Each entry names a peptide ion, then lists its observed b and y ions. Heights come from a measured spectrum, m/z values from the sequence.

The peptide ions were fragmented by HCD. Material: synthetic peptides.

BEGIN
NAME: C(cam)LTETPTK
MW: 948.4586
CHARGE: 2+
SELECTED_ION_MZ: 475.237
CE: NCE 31
|m/e|Relative intensity|assignment|
|:---|:---|:---|
|147.113|0.110|y1|
|248.160|0.080|y2|
|274.122|0.170|b2|
|345.213|0.560|y3|
|375.170|0.070|b3|
|446.261|0.280|y4|
|575.304|0.120|y5|
|605.260|0.010|b5|
|676.351|1.000|y6|
|789.435|0.140|y7|
END

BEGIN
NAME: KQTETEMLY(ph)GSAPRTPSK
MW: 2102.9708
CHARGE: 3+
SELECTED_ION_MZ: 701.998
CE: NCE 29
|m/e|Relative intensity|assignment|
|:---|:---|:---|
|147.113|0.290|y1|
|257.161|0.080|b2|
|331.198|0.280|y3|
|343.203|0.310|y6++|
|378.722|0.060|y7++|
|432.245|0.090|y4|
|450.749|0.080|y9++|
|572.263|0.390|y10++|
|602.751|0.090|b9++|
|628.805|0.220|y11++|
|685.399|1.000|y6|
|694.326|0.310|y12++|
|717.341|0.350|b6|
|756.436|0.270|y7|
|809.371|0.090|y14++|
|836.874|0.070|b14++|
|843.468|0.240|y8|
|848.382|0.470|b7|
|873.892|0.080|y15++|
|887.398|0.210|b15++|
|900.490|0.500|y9|
|924.416|0.510|y16++|
|961.466|0.540|b8|
|979.440|0.310|b17++|
|988.445|0.330|y17++|
|1143.519|0.390|y10|
END

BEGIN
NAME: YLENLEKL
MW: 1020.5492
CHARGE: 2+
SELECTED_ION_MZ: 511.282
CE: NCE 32
|m/e|Relative intensity|assignment|
|:---|:---|:---|
|132.102|0.074|y1|
|260.197|0.556|y2|
|277.155|0.370|b2|
|389.239|0.222|y3|
|406.197|0.056|b3|
|502.324|0.111|y4|
|520.240|0.037|b4|
|616.366|0.259|y5|
|633.324|0.037|b5|
|745.409|1.000|y6|
|858.493|0.389|y7|
END

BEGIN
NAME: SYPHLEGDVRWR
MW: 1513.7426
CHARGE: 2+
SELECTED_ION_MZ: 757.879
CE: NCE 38
|m/e|Relative intensity|assignment|
|:---|:---|:---|
|175.119|0.270|y1|
|251.103|0.130|b2|
|348.155|0.030|b3|
|361.198|0.140|y2|
|394.712|0.020|y6++|
|459.233|0.030|y7++|
|485.214|0.170|b4|
|515.775|0.060|y8++|
|517.299|0.040|y3|
|584.305|0.320|y9++|
|598.298|0.040|b5|
|616.368|0.470|y4|
|632.831|1.000|y10++|
|714.363|0.100|y11++|
|727.341|0.040|b6|
|731.395|0.020|y5|
|788.416|0.180|y6|
|917.459|0.140|y7|
|1030.543|0.190|y8|
|1154.559|0.050|b10|
|1167.602|0.080|y9|
END

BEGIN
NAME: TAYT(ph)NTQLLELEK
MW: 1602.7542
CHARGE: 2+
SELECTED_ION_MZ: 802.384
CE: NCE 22
|m/e|Relative intensity|assignment|
|:---|:---|:---|
|147.113|0.370|y1|
|173.092|0.160|b2|
|276.155|0.380|y2|
|336.155|0.220|b3|
|389.239|0.540|y3|
|518.282|1.000|y4|
|631.366|0.420|y5|
|716.342|0.870|y11++|
|860.319|0.150|b7|
|872.509|0.330|y7|
|973.556|0.330|y8|
|1086.487|0.230|b9|
|1087.599|0.180|y9|
|1215.529|0.190|b10|
|1268.613|0.310|y10|
|1431.677|0.150|y11|
|1457.656|0.140|b12|
END